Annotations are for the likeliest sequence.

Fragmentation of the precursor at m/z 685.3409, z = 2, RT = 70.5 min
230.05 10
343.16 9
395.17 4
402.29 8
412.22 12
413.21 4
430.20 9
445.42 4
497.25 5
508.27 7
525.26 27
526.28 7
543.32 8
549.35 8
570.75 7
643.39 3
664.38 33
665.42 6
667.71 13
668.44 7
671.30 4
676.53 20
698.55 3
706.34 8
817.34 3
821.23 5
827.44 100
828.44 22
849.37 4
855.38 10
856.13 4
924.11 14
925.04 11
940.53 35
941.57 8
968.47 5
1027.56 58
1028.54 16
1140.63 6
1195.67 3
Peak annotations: 230.05 is b2, 343.16 is b3, 402.29 is y3, 412.22 is b4-H2O, 430.20 is b4, 525.26 is b5-H2O, 543.32 is b5, 549.35 is y4, 570.75 is y9++, 664.38 is y5, 665.42 is y5 isotope, 676.53 is prec-H2O++, 706.34 is b6, 827.44 is y6, 828.44 is y6 isotope, 940.53 is y7, 941.57 is y7 isotope, 968.47 is b8, 1027.56 is y8, 1028.54 is y8 isotope, 1140.63 is y9, 1195.67 is b10
Candidates, best first:
1. DNLSLYDFNLR: 0.99
PTMs: none
Precursor mass error: -0.1 ppm
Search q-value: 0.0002
Source protein: Glutamyl-aminopeptidase, M42 family (CD630_21520, Q185U0)
Residues: 263-273
Species: Clostridioides difficile
Measured neutral mass: 1368.667 Da
Stretches of unproven order: D1-N2, N9-L10

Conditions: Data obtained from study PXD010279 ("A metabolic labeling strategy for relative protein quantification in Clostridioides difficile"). The sample was taken from Clostridioides difficile 630. Sample details: strain: 630Δerm; material: cells; extract: cytosolic protein fraction; medium: brain heart infusion (BHI) complex medium; time: late exponential phase; internal standard: 15N-labelled cells grown on 15N-CDCM. The proteins underwent trypsin digestion. The peptide ions were fragmented by CID; the mass spectrometer was LTQ Orbitrap Velos. Low-resolution MS/MS; allow 0.5 m/z on fragment masses.